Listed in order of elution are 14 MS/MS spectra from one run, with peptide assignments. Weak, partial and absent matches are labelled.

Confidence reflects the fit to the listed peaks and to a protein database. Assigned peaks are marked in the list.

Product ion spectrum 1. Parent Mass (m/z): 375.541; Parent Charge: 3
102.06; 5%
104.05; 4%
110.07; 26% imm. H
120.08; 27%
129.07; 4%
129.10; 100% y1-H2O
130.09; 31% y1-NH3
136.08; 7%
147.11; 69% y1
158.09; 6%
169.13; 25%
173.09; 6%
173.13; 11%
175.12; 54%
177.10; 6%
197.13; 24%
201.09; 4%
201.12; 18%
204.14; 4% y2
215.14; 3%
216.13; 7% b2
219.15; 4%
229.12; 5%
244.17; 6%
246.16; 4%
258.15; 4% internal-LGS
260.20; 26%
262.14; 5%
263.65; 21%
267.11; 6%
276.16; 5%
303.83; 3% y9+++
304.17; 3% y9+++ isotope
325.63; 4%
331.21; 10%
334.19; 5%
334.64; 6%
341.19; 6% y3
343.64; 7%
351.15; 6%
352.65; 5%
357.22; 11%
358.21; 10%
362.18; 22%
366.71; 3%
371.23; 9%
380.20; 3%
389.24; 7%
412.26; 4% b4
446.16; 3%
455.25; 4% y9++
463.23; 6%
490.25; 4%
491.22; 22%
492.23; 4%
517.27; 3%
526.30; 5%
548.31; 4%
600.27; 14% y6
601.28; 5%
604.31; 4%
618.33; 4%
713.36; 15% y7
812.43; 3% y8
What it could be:
1) SKPVLGSDHGK [firm, 99%]
Matched intensity: 39%
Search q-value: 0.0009

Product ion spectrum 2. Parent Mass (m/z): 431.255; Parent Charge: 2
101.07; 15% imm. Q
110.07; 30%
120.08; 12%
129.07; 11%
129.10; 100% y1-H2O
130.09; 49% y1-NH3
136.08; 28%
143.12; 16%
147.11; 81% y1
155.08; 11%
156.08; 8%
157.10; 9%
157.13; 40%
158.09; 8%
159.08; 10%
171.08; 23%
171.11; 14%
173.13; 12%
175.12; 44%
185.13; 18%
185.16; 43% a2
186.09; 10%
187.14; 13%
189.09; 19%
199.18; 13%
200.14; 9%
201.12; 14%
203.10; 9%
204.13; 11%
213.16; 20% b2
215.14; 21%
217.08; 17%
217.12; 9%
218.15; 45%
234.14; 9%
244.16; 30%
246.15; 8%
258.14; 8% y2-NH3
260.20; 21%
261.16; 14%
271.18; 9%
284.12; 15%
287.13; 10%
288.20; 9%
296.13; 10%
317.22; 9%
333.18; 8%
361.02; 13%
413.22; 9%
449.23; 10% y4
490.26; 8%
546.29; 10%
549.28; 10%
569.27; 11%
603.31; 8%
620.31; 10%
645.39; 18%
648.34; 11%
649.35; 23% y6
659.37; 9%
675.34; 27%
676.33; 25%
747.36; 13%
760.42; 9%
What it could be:
1) VLTVSSQK [tentative, 45%]
2) VIGITGSSK [speculative, 5%]
Another sequence also explains some of the peaks.

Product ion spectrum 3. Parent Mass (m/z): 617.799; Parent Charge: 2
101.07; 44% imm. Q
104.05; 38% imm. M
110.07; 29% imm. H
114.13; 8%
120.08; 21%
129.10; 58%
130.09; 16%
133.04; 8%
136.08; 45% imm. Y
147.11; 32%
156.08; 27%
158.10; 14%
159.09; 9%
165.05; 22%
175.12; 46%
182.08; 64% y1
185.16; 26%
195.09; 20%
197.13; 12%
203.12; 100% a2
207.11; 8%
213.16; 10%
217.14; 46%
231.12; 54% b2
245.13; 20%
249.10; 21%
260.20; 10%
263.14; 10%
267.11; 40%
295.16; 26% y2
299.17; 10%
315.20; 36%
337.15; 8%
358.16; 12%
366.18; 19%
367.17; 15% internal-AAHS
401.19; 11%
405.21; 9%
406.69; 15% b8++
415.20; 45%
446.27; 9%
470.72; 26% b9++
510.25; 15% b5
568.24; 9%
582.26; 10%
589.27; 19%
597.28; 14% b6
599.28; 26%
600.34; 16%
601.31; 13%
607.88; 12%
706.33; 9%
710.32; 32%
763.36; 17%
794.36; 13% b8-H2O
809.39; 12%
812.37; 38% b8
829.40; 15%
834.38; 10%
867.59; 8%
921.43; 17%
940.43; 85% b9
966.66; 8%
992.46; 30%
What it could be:
1) MVAAHSSQQIY [firm, 99%]
Matched intensity: 41%
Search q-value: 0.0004

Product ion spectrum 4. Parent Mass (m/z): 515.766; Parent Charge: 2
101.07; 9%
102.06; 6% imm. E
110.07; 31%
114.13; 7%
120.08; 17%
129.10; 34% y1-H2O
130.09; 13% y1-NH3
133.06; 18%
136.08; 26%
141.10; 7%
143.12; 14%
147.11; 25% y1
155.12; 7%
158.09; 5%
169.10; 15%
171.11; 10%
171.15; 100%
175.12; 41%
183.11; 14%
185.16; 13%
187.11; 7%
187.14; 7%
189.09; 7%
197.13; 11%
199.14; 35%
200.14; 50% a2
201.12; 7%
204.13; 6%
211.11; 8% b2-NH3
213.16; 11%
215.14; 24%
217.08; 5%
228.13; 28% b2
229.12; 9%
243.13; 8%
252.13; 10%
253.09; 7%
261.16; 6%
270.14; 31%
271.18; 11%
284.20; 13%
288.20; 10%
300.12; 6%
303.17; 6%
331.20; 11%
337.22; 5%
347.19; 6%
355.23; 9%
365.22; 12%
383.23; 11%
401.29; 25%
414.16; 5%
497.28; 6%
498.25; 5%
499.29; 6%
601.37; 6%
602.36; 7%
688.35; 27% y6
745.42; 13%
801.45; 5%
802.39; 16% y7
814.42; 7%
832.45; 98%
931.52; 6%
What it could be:
1) NLNPSDIEK isolated at M+1 [tentative, 60%]

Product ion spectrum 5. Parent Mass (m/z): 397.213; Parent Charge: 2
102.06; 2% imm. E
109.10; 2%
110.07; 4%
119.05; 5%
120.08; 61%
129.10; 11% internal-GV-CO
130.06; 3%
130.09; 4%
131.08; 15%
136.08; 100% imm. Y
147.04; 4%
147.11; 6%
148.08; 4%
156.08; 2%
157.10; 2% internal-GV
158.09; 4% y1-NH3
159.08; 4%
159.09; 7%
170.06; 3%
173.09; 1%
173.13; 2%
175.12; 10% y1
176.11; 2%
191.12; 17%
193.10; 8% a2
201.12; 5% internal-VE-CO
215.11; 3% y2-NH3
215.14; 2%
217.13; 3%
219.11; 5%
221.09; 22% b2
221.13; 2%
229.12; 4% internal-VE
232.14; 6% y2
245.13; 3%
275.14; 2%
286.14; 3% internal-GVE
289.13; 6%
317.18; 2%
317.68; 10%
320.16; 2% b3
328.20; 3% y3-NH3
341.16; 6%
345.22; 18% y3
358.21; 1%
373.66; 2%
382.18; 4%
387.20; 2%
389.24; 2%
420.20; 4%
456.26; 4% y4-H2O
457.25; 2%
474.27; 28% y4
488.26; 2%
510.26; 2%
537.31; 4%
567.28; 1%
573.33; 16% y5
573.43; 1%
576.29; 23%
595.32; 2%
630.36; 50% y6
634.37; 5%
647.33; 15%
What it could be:
1) YGVELGR [firm, 99%]
Matched intensity: 54%
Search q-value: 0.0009

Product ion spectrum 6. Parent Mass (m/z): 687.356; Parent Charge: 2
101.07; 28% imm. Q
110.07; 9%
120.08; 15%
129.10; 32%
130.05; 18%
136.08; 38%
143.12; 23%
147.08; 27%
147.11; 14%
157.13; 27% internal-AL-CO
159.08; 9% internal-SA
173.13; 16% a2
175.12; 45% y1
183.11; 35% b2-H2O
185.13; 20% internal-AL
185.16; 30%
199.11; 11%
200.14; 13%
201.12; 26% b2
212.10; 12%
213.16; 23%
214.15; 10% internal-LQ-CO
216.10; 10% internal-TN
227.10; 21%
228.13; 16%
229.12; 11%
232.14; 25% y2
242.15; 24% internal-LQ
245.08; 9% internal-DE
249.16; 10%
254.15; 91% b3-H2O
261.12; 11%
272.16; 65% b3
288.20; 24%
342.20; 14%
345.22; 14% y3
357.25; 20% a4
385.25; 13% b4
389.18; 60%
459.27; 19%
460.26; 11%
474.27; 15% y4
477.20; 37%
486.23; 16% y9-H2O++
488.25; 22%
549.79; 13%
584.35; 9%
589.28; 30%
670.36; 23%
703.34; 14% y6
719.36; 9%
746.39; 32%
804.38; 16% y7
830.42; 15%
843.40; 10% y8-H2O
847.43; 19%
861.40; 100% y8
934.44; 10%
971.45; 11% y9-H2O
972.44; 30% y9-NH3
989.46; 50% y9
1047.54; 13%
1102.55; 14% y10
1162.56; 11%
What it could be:
1) LSALQGTNDEIGR [firm, 99%]
Matched intensity: 52%
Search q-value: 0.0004

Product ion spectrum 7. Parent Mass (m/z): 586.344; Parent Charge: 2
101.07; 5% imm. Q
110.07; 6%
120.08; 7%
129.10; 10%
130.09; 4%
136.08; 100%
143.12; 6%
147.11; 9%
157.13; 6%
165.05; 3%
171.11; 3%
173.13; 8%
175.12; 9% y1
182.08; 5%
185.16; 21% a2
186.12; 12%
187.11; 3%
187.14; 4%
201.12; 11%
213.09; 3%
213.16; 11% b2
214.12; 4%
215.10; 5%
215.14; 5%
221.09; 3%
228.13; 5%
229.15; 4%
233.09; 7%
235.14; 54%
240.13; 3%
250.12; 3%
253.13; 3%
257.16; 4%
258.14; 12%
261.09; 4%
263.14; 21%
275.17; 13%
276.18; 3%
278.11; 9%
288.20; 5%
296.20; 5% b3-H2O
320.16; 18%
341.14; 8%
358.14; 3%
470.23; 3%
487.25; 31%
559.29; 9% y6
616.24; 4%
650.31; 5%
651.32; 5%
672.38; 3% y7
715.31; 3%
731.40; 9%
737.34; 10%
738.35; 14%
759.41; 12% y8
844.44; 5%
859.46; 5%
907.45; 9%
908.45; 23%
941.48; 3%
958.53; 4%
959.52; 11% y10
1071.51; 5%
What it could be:
1) LVTVSIGQGAAR [fair, 80%]

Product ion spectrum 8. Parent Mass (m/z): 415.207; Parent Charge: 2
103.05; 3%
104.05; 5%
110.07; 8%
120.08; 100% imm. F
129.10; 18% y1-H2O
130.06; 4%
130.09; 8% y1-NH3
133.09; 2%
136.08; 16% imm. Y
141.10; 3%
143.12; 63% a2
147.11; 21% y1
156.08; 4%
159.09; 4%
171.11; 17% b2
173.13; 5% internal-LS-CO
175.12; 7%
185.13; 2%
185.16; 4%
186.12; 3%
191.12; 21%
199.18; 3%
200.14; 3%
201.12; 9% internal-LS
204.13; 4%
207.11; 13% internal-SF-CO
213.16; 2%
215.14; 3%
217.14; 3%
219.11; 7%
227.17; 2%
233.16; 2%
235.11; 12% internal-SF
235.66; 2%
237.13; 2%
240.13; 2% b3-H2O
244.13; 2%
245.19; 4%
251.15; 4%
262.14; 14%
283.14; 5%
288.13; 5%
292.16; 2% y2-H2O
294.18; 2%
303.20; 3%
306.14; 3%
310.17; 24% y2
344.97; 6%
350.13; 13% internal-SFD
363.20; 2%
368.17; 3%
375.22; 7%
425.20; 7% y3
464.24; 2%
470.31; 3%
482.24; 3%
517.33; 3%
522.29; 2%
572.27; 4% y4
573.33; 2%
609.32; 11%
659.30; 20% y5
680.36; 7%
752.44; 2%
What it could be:
1) GLSFDYK [firm, 99%]
Matched intensity: 64%
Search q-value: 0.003

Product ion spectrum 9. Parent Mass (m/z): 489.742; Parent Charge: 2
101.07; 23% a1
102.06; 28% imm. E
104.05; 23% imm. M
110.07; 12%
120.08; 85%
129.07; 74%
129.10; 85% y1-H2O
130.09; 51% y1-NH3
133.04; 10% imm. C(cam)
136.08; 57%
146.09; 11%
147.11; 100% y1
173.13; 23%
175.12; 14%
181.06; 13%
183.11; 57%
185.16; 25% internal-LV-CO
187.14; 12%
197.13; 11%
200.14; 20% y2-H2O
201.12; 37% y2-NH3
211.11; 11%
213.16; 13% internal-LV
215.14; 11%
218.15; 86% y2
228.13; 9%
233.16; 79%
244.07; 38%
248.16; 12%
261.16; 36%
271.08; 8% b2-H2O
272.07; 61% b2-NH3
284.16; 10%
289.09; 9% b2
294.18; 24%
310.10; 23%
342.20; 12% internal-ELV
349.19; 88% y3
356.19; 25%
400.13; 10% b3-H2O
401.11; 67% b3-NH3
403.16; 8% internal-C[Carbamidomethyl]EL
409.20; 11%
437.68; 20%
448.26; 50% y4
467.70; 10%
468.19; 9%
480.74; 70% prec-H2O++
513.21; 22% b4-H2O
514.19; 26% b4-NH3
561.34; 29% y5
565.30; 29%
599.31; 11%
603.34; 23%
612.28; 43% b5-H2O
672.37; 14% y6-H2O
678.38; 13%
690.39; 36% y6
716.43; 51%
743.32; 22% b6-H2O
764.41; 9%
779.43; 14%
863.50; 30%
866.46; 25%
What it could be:
1) QC[Carbamidomethyl]ELVMAK [firm, 99%]
Matched intensity: 54%
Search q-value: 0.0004

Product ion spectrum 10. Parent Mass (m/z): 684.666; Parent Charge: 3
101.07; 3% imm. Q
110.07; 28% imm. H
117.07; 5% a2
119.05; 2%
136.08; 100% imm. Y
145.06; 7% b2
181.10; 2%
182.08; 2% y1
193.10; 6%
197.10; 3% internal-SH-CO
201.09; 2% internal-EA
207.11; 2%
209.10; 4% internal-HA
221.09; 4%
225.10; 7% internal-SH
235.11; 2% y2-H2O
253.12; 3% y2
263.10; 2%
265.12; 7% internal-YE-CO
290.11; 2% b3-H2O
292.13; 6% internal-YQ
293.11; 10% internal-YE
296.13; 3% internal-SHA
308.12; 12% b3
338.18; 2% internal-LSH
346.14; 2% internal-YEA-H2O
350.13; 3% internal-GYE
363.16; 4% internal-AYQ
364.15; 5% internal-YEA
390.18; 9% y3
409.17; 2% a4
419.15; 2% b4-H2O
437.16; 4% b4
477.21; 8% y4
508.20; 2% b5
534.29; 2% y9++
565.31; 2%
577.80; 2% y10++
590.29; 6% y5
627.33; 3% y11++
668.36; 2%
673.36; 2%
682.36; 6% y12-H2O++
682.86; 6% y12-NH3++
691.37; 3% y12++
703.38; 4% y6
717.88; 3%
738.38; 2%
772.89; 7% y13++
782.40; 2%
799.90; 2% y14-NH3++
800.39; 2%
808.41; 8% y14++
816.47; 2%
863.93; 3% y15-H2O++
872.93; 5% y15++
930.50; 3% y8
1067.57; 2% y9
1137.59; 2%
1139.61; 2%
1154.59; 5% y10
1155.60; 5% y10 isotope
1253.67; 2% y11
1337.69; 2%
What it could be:
1) SGYEAYQVSHNLLLSHAY [firm, 99%]
Matched intensity: 89%
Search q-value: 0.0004

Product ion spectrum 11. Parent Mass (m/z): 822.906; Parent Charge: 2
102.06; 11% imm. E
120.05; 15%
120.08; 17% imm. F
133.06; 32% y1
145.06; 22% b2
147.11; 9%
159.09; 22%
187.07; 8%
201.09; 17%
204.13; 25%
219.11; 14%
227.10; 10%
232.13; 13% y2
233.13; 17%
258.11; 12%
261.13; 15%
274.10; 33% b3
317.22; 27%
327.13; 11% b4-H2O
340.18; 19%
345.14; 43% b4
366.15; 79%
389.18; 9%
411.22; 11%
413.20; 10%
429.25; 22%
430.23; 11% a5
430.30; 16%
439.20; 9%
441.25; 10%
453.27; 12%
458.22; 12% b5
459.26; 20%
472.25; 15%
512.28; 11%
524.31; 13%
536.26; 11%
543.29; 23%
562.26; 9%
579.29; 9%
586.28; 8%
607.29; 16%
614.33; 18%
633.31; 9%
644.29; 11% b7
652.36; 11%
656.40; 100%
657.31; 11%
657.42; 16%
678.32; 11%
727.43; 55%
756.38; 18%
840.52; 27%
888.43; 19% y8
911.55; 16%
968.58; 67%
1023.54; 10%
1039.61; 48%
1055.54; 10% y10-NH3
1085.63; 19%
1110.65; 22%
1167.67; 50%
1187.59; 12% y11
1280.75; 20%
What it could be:
1) SGEALDAIGPHFFAVN [firm, 99%]
Matched intensity: 20%
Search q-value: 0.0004

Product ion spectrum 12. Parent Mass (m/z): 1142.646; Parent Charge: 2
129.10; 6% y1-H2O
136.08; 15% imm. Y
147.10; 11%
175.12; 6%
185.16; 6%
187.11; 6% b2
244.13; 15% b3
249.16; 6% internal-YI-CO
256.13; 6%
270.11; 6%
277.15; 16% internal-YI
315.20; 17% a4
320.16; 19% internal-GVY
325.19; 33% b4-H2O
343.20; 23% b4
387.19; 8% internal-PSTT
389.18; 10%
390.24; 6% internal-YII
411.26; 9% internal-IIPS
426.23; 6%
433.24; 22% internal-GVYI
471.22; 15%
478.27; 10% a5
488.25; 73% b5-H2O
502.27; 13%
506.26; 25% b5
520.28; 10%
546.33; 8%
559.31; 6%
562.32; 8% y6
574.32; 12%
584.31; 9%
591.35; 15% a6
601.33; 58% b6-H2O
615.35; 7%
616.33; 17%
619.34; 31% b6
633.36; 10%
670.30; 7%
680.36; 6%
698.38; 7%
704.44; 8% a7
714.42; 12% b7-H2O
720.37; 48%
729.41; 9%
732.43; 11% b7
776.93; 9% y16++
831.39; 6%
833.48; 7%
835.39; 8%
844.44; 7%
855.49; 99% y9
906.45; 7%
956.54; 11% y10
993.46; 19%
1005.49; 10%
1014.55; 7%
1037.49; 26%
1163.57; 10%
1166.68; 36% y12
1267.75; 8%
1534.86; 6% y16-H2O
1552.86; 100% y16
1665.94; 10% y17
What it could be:
1) SVGVYIIPSTTPLTPPVSGGLTK [firm, 99%]
Matched intensity: 67%
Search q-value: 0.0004

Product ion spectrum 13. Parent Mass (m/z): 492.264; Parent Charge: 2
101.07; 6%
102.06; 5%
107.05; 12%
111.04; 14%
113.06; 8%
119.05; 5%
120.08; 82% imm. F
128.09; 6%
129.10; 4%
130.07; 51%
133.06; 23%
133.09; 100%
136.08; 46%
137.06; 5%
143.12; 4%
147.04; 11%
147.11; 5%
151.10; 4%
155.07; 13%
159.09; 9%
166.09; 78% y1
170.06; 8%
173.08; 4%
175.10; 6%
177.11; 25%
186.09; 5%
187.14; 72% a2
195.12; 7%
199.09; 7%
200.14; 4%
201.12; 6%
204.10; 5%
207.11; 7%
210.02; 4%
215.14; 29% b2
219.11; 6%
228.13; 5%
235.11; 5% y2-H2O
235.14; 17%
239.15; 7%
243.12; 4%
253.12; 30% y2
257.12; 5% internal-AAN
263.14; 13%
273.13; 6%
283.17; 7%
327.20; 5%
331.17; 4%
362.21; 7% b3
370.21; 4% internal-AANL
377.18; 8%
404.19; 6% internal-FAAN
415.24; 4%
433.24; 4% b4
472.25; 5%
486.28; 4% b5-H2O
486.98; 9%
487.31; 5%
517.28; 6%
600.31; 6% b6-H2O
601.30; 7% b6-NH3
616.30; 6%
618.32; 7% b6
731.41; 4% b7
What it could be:
1) TLFAANLSF [firm, 99%]
Matched intensity: 40%
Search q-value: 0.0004

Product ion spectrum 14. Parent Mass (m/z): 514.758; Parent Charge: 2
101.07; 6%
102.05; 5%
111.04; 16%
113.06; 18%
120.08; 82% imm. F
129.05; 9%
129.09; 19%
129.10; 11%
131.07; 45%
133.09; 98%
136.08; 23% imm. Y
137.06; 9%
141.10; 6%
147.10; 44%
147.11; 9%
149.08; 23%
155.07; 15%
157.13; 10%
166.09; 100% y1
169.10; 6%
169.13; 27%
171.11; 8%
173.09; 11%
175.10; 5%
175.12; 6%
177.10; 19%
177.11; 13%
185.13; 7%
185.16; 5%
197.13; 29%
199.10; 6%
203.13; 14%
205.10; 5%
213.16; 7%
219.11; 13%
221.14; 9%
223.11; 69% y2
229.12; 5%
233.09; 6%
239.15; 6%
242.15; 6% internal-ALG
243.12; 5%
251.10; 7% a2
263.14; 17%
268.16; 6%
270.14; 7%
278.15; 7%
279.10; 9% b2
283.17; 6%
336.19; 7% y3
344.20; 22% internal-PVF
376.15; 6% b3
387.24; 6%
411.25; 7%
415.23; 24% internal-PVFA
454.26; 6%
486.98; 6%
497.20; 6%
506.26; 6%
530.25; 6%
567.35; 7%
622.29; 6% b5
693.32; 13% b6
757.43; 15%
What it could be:
1) YDPVFALGF [firm, 99%]
Matched intensity: 36%
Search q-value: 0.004

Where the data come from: Sample source (organism): Arabidopsis thaliana. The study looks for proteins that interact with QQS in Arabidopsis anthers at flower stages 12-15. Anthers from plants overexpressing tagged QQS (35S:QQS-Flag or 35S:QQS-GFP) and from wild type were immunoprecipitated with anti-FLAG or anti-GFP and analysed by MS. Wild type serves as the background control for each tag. The sample: material: anthers; time: flower stage 12-15; genotype: QQS overexpression (35S:QQS-GFP); extract: anti-GFP immunoprecipitation. The protease here was trypsin. Mass spectrometer: LTQ. Fragmentation method: HCD.